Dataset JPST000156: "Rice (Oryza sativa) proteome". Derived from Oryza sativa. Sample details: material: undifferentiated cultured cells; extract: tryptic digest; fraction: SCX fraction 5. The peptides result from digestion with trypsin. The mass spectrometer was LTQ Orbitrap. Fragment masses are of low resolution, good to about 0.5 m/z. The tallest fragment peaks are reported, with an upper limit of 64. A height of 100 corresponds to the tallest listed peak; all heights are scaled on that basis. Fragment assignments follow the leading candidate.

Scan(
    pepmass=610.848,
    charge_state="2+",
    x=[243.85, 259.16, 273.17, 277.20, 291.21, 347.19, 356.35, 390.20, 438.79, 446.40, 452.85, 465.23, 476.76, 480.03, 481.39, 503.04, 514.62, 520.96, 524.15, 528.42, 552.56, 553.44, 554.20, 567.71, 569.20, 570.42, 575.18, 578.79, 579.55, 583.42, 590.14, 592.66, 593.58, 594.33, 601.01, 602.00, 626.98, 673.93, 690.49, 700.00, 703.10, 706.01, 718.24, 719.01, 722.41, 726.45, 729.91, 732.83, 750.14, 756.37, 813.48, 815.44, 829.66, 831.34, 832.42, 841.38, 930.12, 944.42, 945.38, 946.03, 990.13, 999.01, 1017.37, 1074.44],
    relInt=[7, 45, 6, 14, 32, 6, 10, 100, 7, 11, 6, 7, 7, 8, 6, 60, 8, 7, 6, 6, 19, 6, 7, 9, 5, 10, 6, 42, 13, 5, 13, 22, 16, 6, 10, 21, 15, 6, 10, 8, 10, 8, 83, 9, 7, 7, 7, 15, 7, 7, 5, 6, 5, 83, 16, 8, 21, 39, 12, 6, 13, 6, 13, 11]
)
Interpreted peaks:
ion	m/z
y3	291.21
y4	390.20
y7	718.24
y8	831.34
y9	944.42
b2	277.20
b4	503.04
b6	703.10
b9	1017.37
b10	1074.44
y3-H2O	273.17
precursor-H2O++	602.00
y8 iso1	832.42
y9 iso1	945.38
Shortlist: {"M[Oxidation]ELLLSQVSGK": "98%"}
Chemical formula: C52H93N13O18S; Explained intensity: 49%; Cleavages seen: 8 of 10; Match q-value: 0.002; Protein: Acidic ribosomal protein P2a-2 (Os01g0191100, A0A0P0UZY4); Protein positions: 39-49; Species: Oryza sativa; Stretches of unproven order: M1-E2, L5-S6